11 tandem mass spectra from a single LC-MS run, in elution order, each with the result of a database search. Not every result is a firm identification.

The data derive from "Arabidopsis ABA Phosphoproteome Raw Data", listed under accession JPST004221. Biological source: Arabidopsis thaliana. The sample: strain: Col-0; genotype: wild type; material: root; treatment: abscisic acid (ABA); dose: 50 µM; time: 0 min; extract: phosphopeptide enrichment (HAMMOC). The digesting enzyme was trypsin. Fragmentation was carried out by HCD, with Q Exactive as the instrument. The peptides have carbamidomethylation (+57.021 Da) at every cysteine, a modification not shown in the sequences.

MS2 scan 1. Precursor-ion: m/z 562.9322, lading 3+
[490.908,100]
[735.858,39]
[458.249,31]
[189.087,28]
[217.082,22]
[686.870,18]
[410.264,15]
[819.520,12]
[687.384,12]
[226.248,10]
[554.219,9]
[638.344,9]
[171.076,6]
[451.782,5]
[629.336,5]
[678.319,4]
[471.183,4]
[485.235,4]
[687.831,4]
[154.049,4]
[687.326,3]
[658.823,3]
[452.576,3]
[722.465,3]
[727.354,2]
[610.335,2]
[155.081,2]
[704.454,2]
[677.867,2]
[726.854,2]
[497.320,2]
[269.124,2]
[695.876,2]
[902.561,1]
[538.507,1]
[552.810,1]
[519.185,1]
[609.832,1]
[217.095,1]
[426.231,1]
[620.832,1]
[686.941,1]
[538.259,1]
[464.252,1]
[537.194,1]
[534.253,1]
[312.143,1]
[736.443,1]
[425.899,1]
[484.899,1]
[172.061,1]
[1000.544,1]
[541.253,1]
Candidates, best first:
  SEPGNSDT[Phospho]PPKRPKP	very strong
Backbone bonds with an ion: 6 of 14; Stretches of unproven order: S1-E2, N5-T8, P10-K11, R12-P15
What each peak is: [(497.320, "y4"), (722.465, "y6"), (819.520, "y7"), (410.264, "y7 2+"), (658.823, "y11 2+"), (687.326, "y12 2+"), (735.858, "y13 2+"), (490.908, "y13 3+"), (217.082, "b2"), (902.561, "y8-H3PO4"), (451.782, "y8-H3PO4 2+"), (552.810, "y10-H3PO4 2+"), (609.832, "y11-H3PO4 2+"), (638.344, "y12-H3PO4 2+"), (686.870, "y13-H3PO4 2+"), (726.854, "y13-H2O 2+"), (554.219, "b6-H2O"), (189.087, "a2"), (155.081, "int. PG"), (269.124, "int. PGN"), (471.183, "int. PGNSD"), (704.454, "int. PPKRPK"), (687.831, "y12 2+ 13C"), (727.354, "y13-H2O 2+ 13C")]

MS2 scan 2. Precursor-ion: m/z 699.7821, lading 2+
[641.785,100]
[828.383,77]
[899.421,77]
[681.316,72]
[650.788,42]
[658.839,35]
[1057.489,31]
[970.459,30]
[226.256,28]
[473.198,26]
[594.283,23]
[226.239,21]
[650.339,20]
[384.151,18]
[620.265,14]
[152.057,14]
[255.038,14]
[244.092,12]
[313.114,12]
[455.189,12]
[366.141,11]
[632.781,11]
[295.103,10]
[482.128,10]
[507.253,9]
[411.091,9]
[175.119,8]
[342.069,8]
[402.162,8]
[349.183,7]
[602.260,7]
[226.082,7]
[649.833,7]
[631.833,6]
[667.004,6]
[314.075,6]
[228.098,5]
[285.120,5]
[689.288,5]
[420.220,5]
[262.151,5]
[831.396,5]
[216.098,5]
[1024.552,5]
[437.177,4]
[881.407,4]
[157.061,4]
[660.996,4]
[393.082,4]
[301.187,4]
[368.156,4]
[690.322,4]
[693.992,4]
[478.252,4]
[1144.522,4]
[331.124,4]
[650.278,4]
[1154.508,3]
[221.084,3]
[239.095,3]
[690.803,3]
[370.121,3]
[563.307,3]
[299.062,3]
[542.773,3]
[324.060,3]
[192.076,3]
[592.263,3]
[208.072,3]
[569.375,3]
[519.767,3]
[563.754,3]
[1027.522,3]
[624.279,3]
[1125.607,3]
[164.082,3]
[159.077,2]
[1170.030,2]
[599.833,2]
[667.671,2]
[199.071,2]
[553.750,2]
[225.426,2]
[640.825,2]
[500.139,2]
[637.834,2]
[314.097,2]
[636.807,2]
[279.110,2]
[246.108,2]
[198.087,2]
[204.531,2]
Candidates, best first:
  S[Phospho]SSSAAFSSSASSR	weak
  SS[Phospho]SSAAFSSSASSR	weak
What each peak is, assuming the first: [(175.119, "y1"), (262.151, "y2"), (349.183, "y3"), (420.220, "y4"), (507.253, "y5"), (594.283, "y6"), (681.316, "y7"), (828.383, "y8"), (899.421, "y9"), (970.459, "y10"), (1057.489, "y11"), (1144.522, "y12"), (255.038, "b2"), (342.069, "b3"), (500.139, "b5"), (881.407, "y9-H2O"), (563.754, "y12-H2O 2+"), (157.061, "b2-H3PO4"), (244.092, "b3-H3PO4"), (324.060, "b3-H2O"), (331.124, "b4-H3PO4"), (411.091, "b4-H2O"), (402.162, "b5-H3PO4"), (482.128, "b5-H2O"), (473.198, "b6-H3PO4"), (620.265, "b7-H3PO4"), (314.075, "a3"), (650.788, "parent-H3PO4 2+"), (159.077, "int. SA"), (228.098, "int. SSA-H2O"), (246.108, "int. SSA")]

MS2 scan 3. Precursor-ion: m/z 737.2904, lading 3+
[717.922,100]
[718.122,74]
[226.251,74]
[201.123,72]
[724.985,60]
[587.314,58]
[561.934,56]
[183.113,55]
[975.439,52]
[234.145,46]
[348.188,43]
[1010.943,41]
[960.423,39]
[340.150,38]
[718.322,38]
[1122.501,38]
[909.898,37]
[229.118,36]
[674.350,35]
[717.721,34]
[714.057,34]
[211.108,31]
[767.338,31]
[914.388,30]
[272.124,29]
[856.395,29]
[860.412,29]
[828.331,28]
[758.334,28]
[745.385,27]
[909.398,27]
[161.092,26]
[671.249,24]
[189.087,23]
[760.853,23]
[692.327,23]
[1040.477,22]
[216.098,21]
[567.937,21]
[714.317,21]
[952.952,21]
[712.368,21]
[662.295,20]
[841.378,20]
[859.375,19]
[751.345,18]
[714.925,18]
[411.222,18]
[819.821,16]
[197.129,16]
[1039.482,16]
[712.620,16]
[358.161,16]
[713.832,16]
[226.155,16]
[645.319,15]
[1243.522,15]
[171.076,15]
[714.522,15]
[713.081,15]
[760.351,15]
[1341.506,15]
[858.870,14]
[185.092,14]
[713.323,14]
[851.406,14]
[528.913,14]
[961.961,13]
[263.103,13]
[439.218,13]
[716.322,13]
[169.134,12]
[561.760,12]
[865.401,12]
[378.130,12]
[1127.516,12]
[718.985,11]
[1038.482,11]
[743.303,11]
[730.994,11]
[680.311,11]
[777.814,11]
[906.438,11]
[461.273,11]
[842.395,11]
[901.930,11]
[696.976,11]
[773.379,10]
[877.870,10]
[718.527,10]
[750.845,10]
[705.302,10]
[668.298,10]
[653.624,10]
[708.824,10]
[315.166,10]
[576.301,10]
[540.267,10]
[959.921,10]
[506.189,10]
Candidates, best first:
  EVEVTNVNS[Phospho]DGDQS[Phospho]DINSK	very strong
Backbone bonds with an ion: 7 of 18; Stretches of unproven order: E1-V2, V4-Q13, S18-K19
What each peak is: [(234.145, "y2"), (348.188, "y3"), (461.273, "y4"), (576.301, "y5"), (743.303, "y6"), (229.118, "b2"), (358.161, "b3"), (645.319, "y6-H3PO4"), (773.379, "y7-H3PO4"), (1341.506, "y12-H3PO4"), (671.249, "y12-H3PO4 2+"), (777.814, "y14-H3PO4 2+"), (828.331, "y15-H3PO4 2+"), (877.870, "y16-H3PO4 2+"), (211.108, "b2-H2O"), (340.150, "b3-H2O"), (439.218, "b4-H2O"), (540.267, "b5-H2O"), (201.123, "a2")]

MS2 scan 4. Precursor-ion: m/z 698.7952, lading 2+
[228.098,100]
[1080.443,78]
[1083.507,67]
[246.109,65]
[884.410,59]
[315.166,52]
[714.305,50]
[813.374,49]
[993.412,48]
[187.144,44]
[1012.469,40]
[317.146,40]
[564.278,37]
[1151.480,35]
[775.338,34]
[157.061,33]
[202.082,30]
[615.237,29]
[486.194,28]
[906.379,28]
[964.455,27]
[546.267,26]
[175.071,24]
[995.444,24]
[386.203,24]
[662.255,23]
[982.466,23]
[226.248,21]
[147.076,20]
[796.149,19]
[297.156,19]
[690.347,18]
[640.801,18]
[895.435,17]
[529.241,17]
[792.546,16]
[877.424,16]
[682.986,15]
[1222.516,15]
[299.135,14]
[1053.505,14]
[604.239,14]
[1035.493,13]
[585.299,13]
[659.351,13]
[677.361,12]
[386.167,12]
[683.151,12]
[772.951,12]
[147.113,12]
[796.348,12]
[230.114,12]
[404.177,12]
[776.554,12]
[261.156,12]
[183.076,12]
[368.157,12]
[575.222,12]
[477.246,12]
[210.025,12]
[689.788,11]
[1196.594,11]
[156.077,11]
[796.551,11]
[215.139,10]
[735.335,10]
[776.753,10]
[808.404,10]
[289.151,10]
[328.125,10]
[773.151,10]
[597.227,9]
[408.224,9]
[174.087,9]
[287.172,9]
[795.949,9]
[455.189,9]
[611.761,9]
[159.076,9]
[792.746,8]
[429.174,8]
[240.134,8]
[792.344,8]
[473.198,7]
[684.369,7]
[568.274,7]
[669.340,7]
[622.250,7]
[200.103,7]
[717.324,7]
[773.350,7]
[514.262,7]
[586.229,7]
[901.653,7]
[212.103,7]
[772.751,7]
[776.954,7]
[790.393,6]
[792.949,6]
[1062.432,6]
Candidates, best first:
  SSAASSMISS[Phospho]FNK	very strong
Backbone bonds with an ion: 11 of 12; Stretches of unproven order: none
What each peak is: [(147.113, "y1"), (261.156, "y2"), (408.224, "y3"), (575.222, "y4"), (662.255, "y5"), (775.338, "y6"), (906.379, "y7"), (993.412, "y8"), (1080.443, "y9"), (1151.480, "y10"), (1222.516, "y11"), (611.761, "y11 2+"), (175.071, "b2"), (246.109, "b3"), (317.146, "b4"), (404.177, "b5"), (622.250, "b7"), (735.335, "b8"), (477.246, "y4-H3PO4"), (564.278, "y5-H3PO4"), (677.361, "y6-H3PO4"), (808.404, "y7-H3PO4"), (895.435, "y8-H3PO4"), (982.466, "y9-H3PO4"), (1062.432, "y9-H2O"), (1053.505, "y10-H3PO4"), (157.061, "b2-H2O"), (228.098, "b3-H2O"), (299.135, "b4-H2O"), (386.167, "b5-H2O"), (473.198, "b6-H2O"), (604.239, "b7-H2O"), (717.324, "b8-H2O"), (147.076, "a2"), (289.151, "a4"), (689.788, "parent-H2O 2+"), (159.076, "int. SA"), (212.103, "int. SAA-H2O"), (230.114, "int. SAA")]

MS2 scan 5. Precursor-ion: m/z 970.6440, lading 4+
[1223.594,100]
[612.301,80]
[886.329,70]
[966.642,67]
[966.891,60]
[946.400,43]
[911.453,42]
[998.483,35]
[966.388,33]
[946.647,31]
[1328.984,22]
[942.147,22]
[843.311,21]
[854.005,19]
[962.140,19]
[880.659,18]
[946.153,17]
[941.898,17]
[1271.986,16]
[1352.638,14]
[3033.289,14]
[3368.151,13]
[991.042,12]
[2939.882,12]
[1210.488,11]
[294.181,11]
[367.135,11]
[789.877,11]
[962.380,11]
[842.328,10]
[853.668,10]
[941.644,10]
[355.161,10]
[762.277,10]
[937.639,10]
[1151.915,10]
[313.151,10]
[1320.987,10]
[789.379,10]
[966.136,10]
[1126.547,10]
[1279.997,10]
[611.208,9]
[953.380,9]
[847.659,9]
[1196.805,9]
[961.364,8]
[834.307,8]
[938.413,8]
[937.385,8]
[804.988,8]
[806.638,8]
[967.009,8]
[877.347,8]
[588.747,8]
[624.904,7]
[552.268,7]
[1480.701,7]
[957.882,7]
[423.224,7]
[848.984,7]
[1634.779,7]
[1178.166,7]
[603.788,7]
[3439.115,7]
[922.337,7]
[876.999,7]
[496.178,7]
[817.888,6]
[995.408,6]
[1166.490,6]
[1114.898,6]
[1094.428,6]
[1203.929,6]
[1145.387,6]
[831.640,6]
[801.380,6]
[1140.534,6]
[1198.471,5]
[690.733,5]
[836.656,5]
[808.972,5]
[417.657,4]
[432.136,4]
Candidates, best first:
  NHDEDTS[Phospho]TS[Phospho]PKSSEASHSTSGPQEPQSPYVEEFK	very weak
  NHDEDT[Phospho]STS[Phospho]PKSSEASHSTSGPQEPQSPYVEEFK	very weak
  NHDEDTSTS[Phospho]PKSS[Phospho]EASHSTSGPQEPQSPYVEEFK	very weak
  NHDEDTST[Phospho]S[Phospho]PKSSEASHSTSGPQEPQSPYVEEFK	very weak
What each peak is, assuming the first: [(294.181, "y2"), (423.224, "y3"), (552.268, "y4"), (911.453, "y7"), (998.483, "y8"), (1126.547, "y9"), (1223.594, "y10"), (612.301, "y10 2+"), (1352.638, "y11"), (1480.701, "y12"), (789.379, "y13 2+"), (1634.779, "y14"), (817.888, "y14 2+"), (367.135, "b3"), (496.178, "b4"), (611.208, "b5"), (1151.915, "b21 2+"), (843.311, "b23 3+"), (1328.984, "b24 2+"), (886.329, "b24 3+"), (961.364, "b26 3+"), (603.788, "y10-NH3 2+"), (1114.898, "b20-NH3 2+"), (1279.997, "b24-H3PO4 2+"), (946.153, "parent-H3PO4 4+"), (966.136, "parent-H2O 4+"), (966.388, "parent-NH3 4+"), (313.151, "int. PQS"), (355.161, "int. PQE"), (789.877, "y13 2+ 13C"), (946.400, "parent-H3PO4 4+ 13C"), (946.647, "parent-H3PO4 4+ 13C2"), (966.642, "parent-NH3 4+ 13C"), (966.891, "parent-NH3 4+ 13C2")]

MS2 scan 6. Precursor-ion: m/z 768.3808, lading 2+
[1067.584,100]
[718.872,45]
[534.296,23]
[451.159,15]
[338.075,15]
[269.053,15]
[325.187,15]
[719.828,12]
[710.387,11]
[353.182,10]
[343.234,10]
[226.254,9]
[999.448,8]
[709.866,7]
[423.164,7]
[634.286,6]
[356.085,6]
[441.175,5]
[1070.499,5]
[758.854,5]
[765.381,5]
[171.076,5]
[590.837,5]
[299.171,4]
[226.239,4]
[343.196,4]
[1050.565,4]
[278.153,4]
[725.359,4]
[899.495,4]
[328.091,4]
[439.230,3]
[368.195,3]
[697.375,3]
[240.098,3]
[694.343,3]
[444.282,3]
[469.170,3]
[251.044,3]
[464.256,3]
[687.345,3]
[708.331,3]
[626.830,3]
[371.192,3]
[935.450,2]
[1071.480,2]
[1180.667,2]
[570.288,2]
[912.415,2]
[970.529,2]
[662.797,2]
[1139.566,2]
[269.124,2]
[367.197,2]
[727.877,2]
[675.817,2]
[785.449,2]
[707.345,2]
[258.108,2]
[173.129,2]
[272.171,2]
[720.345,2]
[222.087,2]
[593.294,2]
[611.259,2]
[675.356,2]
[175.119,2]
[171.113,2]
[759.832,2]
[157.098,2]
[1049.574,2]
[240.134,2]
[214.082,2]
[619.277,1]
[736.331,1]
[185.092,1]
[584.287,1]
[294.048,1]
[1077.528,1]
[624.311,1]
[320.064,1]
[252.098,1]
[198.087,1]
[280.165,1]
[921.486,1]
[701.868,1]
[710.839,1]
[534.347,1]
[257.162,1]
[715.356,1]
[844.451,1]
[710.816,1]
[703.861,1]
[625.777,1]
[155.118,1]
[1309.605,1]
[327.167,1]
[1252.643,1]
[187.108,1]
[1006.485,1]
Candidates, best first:
  S[Phospho]TSIPANNNLTPVK	moderate
  ST[Phospho]SIPANNNLTPVK	very weak
What each peak is, assuming the first: [(343.234, "y3"), (444.282, "y4"), (785.449, "y7"), (899.495, "y8"), (970.529, "y9"), (1067.584, "y10"), (534.296, "y10 2+"), (1180.667, "y11"), (590.837, "y11 2+"), (269.053, "b2"), (356.085, "b3"), (469.170, "b4"), (1049.574, "y10-H2O"), (1050.565, "y10-NH3"), (171.076, "b2-H3PO4"), (251.044, "b2-H2O"), (258.108, "b3-H3PO4"), (338.075, "b3-H2O"), (371.192, "b4-H3PO4"), (451.159, "b4-H2O"), (328.091, "a3"), (441.175, "a4"), (624.311, "int. PANNNL")]

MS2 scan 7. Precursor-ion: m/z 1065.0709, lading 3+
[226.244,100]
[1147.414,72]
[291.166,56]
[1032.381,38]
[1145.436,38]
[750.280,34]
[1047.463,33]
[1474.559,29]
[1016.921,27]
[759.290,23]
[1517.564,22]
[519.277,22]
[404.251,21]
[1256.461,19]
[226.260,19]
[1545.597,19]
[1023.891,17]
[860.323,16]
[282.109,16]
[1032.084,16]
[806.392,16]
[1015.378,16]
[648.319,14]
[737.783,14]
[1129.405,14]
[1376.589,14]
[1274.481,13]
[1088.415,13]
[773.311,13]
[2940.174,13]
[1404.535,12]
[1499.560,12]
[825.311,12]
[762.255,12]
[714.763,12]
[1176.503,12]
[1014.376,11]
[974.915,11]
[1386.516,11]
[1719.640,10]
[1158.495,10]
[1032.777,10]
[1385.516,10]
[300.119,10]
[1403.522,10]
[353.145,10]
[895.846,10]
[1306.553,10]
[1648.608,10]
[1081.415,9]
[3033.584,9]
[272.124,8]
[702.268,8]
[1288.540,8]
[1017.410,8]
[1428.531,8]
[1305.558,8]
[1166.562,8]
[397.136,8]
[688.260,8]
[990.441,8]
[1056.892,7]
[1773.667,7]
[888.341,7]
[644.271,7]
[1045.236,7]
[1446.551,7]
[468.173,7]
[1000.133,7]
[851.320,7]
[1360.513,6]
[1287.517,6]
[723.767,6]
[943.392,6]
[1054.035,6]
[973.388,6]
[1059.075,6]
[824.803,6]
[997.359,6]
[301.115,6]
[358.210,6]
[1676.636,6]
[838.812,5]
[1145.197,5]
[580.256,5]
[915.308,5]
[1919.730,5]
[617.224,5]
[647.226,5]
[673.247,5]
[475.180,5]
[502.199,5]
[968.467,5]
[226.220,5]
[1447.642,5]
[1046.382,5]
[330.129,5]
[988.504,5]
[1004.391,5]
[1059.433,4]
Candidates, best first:
  TSNGDGDDGGGVDPDSAMAAEEGDS[Phospho]GTEDLSGK	very strong
Backbone bonds with an ion: 18 of 32; Stretches of unproven order: T1-D5, G6-D7, G9-V12, P14-A17, G26-T27, S31-K33
What each peak is: [(291.166, "y3"), (404.251, "y4"), (519.277, "y5"), (648.319, "y6"), (806.392, "y8"), (973.388, "y9"), (1088.415, "y10"), (1145.436, "y11"), (1274.481, "y12"), (1403.522, "y13"), (702.268, "y13 2+"), (1474.559, "y14"), (737.783, "y14 2+"), (1545.597, "y15"), (1676.636, "y16"), (1023.891, "y20 2+"), (1081.415, "y21 2+"), (475.180, "b5"), (647.226, "b7"), (762.255, "b8"), (1032.381, "b12"), (1147.414, "b13"), (1517.564, "b17"), (1648.608, "b18"), (1719.640, "b19"), (1919.730, "b21"), (990.441, "y10-H3PO4"), (1047.463, "y11-H3PO4"), (1176.503, "y12-H3PO4"), (1256.461, "y12-H2O"), (1385.516, "y13-H2O"), (1376.589, "y14-H3PO4"), (974.915, "y20-H3PO4 2+"), (915.308, "b11-H2O"), (1014.376, "b12-H2O"), (1129.405, "b13-H2O"), (1499.560, "b17-H2O"), (1773.667, "b20-NH3"), (1004.391, "a12"), (1059.075, "parent-H2O 3+"), (272.124, "int. GVD"), (282.109, "int. PDS-H2O"), (300.119, "int. PDS"), (330.129, "int. AEE"), (502.199, "int. PDSAM"), (1386.516, "y13-H2O 13C"), (1404.535, "y13 13C")]

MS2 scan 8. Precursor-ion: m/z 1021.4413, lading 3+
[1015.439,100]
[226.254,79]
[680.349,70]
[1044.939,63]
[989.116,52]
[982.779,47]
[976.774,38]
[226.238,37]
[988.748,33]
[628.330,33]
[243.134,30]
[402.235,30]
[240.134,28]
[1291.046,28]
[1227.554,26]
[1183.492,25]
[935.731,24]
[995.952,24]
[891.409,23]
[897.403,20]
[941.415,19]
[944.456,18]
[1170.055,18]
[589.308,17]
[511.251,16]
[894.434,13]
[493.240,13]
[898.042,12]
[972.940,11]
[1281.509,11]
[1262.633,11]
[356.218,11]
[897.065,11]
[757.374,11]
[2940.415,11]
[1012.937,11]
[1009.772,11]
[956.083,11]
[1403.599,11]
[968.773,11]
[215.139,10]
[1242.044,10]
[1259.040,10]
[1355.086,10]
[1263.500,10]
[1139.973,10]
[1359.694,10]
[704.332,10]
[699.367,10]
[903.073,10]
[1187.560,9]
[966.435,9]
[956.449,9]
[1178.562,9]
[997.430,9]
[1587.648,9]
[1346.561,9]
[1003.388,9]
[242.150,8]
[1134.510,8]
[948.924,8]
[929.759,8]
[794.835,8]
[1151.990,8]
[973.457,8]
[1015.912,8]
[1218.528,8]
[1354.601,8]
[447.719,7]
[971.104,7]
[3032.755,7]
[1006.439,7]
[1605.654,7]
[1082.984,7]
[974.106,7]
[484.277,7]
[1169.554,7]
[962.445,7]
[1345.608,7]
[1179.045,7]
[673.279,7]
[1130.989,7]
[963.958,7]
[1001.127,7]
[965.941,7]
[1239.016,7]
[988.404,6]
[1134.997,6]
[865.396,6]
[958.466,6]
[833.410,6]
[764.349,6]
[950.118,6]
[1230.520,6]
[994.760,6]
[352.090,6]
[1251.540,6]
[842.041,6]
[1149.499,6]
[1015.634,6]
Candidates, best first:
  EKPSS[Phospho]PPTFDDGPTS[Phospho]PPASLHEPEPSAK	weak
  EKPSS[Phospho]PPTFDDGPT[Phospho]SPPASLHEPEPSAK	very weak
  EKPS[Phospho]SPPTFDDGPTS[Phospho]PPASLHEPEPSAK	very weak
What each peak is, assuming the first: [(402.235, "y4"), (628.330, "y6"), (757.374, "y7"), (894.434, "y8"), (447.719, "y8 2+"), (1262.633, "y12"), (1359.694, "y13"), (680.349, "y13 2+"), (891.409, "y17 2+"), (948.924, "y18 2+"), (1006.439, "y19 2+"), (1227.554, "y23 2+"), (935.731, "y26 3+"), (1281.509, "b11"), (997.430, "y19-H2O 2+"), (1178.562, "y23-H3PO4 2+"), (240.134, "b2-H2O"), (511.251, "b5-H3PO4"), (1263.500, "b11-H2O"), (1605.654, "b15-H3PO4"), (1015.439, "parent-H2O 3+"), (352.090, "int. PSS[Phospho]"), (673.279, "int. PPTFDD")]

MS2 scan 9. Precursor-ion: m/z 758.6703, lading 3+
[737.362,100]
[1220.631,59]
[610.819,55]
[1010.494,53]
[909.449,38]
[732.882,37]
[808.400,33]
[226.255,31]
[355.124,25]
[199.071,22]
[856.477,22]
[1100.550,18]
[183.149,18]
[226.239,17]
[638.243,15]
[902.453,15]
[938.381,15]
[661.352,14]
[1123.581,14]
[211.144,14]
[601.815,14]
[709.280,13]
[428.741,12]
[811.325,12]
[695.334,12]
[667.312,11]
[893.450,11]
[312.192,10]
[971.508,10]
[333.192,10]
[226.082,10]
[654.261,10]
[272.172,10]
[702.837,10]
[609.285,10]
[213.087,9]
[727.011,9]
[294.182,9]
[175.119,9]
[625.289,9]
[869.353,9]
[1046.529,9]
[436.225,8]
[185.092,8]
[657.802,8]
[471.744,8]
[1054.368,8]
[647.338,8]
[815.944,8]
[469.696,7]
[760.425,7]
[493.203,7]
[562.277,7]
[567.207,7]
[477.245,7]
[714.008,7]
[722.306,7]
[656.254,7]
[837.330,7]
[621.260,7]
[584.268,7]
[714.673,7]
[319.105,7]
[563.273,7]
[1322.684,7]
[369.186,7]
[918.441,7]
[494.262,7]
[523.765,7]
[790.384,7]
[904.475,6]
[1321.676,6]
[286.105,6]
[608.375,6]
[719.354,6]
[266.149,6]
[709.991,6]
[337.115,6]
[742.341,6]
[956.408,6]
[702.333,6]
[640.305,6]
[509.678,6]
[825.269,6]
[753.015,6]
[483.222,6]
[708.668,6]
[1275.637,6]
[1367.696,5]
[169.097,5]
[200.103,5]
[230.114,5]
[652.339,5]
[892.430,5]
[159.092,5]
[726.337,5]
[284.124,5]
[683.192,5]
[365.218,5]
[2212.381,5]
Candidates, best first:
  [Acetyl]-SS[Phospho]SSPDAAQTPLTTAPYGSWK	very weak
  [Acetyl]-SSSS[Phospho]PDAAQTPLTTAPYGSWK	very weak
  [Acetyl]-S[Phospho]SSSPDAAQTPLTTAPYGSWK	very weak
  [Acetyl]-SSS[Phospho]SPDAAQTPLTTAPYGSWK	very weak
What each peak is, assuming the first: [(333.192, "y2"), (477.245, "y4"), (640.305, "y5"), (737.362, "y6"), (369.186, "y6 2+"), (808.400, "y7"), (909.449, "y8"), (1010.494, "y9"), (1123.581, "y10"), (1220.631, "y11"), (610.819, "y11 2+"), (1321.676, "y12"), (902.453, "y17 2+"), (683.192, "b6"), (825.269, "b8"), (1054.368, "b10"), (719.354, "y6-H2O"), (790.384, "y7-H2O"), (892.430, "y8-NH3"), (601.815, "y11-H2O 2+"), (652.339, "y12-H2O 2+"), (893.450, "y17-H2O 2+"), (199.071, "b2-H3PO4"), (286.105, "b3-H3PO4"), (656.254, "b7-H3PO4"), (169.097, "int. AP"), (183.149, "int. PL-CO"), (185.092, "int. SP"), (200.103, "int. AQ"), (211.144, "int. PL"), (213.087, "int. PD"), (230.114, "int. QT"), (284.124, "int. PDA"), (294.182, "int. TPL-H2O"), (312.192, "int. TPL"), (483.222, "int. PDAAQ"), (584.268, "int. PDAAQT"), (159.092, "Imm-W"), (1322.684, "y12 13C")]

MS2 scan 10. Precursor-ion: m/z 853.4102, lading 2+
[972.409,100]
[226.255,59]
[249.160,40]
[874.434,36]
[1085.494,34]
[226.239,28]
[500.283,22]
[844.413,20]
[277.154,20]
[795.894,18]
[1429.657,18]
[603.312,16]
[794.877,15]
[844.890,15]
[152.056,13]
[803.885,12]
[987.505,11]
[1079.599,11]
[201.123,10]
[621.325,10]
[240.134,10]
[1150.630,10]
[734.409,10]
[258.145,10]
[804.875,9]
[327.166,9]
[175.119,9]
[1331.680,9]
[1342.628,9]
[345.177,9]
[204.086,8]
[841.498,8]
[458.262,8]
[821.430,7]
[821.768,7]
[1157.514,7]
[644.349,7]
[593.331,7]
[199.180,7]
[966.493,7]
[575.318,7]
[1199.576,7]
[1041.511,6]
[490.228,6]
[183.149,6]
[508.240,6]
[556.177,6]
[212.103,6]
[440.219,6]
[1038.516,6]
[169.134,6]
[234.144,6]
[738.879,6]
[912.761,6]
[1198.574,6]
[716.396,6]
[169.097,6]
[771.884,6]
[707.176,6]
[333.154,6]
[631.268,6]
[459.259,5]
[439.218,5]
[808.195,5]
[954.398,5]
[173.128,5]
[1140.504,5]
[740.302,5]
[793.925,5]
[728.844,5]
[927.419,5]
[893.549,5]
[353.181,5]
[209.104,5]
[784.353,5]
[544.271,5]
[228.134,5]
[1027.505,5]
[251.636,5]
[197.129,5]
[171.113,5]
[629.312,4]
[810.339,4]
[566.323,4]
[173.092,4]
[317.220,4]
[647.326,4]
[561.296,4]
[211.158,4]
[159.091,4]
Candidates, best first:
  YLSGSIIPESTFS[Phospho]PK	strong
  YLSGSIIPEST[Phospho]FSPK	very weak
Backbone bonds with an ion: 6 of 14; Stretches of unproven order: G4-S5, P8-K15
What each peak is, assuming the first: [(972.409, "y8"), (1085.494, "y9"), (1198.574, "y10"), (1342.628, "y12"), (1429.657, "y13"), (771.884, "y14 2+"), (277.154, "b2"), (508.240, "b5"), (621.325, "b6"), (734.409, "b7"), (874.434, "y8-H3PO4"), (954.398, "y8-H2O"), (987.505, "y9-H3PO4"), (1331.680, "y13-H3PO4"), (490.228, "b5-H2O"), (603.312, "b6-H2O"), (716.396, "b7-H2O"), (249.160, "a2"), (593.331, "a6"), (844.890, "parent-NH3 2+"), (173.128, "int. LS-CO"), (201.123, "int. LS"), (240.134, "int. LSG-H2O"), (258.145, "int. LSG"), (345.177, "int. LSGS"), (1199.576, "y10 13C")]

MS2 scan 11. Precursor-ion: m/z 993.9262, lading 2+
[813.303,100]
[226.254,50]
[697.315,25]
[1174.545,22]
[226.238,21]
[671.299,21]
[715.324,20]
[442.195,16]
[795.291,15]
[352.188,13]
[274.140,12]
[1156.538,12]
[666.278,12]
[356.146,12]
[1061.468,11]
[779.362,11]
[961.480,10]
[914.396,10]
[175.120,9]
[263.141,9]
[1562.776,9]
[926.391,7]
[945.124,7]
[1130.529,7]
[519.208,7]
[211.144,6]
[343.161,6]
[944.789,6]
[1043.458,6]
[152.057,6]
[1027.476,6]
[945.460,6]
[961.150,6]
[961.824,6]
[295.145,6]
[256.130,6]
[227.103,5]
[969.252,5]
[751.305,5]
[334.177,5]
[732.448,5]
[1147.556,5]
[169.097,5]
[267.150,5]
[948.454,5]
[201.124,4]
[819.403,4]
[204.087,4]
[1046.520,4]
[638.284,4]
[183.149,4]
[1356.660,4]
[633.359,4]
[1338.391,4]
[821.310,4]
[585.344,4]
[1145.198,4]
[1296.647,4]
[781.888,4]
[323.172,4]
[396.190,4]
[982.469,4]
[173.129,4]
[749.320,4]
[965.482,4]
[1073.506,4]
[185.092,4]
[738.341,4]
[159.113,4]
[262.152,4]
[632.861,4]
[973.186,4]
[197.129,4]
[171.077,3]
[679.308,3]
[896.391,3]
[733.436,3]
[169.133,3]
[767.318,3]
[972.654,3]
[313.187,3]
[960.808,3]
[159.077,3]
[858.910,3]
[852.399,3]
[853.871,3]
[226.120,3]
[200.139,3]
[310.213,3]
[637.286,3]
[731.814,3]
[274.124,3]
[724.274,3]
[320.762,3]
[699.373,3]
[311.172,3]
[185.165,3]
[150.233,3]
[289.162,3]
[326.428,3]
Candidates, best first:
  FFTPEEYFIPSSTS[Phospho]PGT	moderate
  FFTPEEYFIPSS[Phospho]TSPGT	very weak
What each peak is, assuming the first: [(274.140, "y3"), (813.303, "y8"), (926.391, "y9"), (295.145, "b2"), (396.190, "b3"), (914.396, "b7"), (1061.468, "b8"), (1174.545, "b9"), (159.077, "y2-H2O"), (256.130, "y3-H2O"), (343.161, "y4-H3PO4"), (715.324, "y8-H3PO4"), (795.291, "y8-H2O"), (896.391, "b7-H2O"), (1043.458, "b8-H2O"), (1156.538, "b9-H2O"), (267.150, "a2"), (356.146, "int. PEE"), (519.208, "int. PEEY"), (666.278, "int. PEEYF"), (779.362, "int. PEEYFI")]